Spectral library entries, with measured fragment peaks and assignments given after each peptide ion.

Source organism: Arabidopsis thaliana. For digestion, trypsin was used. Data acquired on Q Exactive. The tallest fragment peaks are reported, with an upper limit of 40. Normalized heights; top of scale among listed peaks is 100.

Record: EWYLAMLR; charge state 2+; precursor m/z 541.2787
153.064, 2 / 156.113, 2 / 157.061, 20 / 158.093, 4 y1-NH3 / 159.092, 6 W immonium / 170.060, 2
173.128, 3 / 175.119, 21 y1 / 185.128, 3 int. LA / 187.087, 9 / 199.180, 2 / 203.085, 3 int. AM
217.137, 3 int. ML-CO / 245.133, 2 int. ML / 248.106, 2 / 249.160, 11 int. YL-CO / 270.124, 23 / 271.176, 8 y2-NH3
277.155, 5 int. YL / 280.108, 9 / 288.134, 30 a2 / 288.203, 9 y2 / 298.118, 21 b2-H2O / 316.129, 12 b2
316.168, 4 int. LAM / 322.154, 3 / 348.192, 4 int. YLA / 402.218, 6 y3-NH3 / 419.243, 24 y3 / 433.186, 8
461.182, 16 b3-H2O / 473.256, 4 y4-NH3 / 490.280, 95 y4 / 555.364, 2 / 574.264, 2 b4-H2O / 588.266, 2
603.364, 82 y5 / 750.417, 2 / 766.427, 100 y6 / 824.466, 2
Confidence: 99%